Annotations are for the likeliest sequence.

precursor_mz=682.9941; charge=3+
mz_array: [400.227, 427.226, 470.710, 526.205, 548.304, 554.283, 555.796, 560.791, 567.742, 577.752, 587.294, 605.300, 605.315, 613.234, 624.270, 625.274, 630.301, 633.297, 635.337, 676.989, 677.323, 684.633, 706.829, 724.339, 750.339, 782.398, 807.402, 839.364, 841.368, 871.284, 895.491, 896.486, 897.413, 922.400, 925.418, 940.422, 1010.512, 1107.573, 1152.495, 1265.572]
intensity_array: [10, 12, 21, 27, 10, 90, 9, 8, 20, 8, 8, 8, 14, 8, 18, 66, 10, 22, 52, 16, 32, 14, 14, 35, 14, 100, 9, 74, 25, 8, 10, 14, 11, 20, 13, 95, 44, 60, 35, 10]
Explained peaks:
548.304 → y(5)
635.337 → y(6)
782.398 → y(7)
895.491 → y(8)
1010.512 → y(9)
1107.573 → y(10)
554.283 → y(10)^2+
526.205 → b(4)
625.274 → b(5)
724.339 → b(6)
839.364 → b(7)
940.422 → b(8)
470.710 → b(8)^2+
1152.495 → b(10)
1265.572 → b(11)
633.297 → b(11)^2+
706.829 → b(12)^2+
750.339 → b(13)^2+
922.400 → b(8)-H2O
567.742 → b(10)-H2O^2+
676.989 → prec-H2O^3+
677.323 → prec-NH3^3+
Peptide call: C(cam)HVEVVDTPDIFSSQVSK - 0.99
Modifications: carbamidomethylation on C1
Formula: C88H139N23O31S
Bonds covered: 10 of 17
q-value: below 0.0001
Order taken from the database: C1-E4, S14-K18

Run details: Sample origin: Homo sapiens. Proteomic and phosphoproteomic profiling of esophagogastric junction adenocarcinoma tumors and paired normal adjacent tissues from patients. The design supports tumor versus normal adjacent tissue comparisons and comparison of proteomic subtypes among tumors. The sample: material: esophagogastric junction tissue. The protease used was trypsin. Mass spectrometer: autoflex.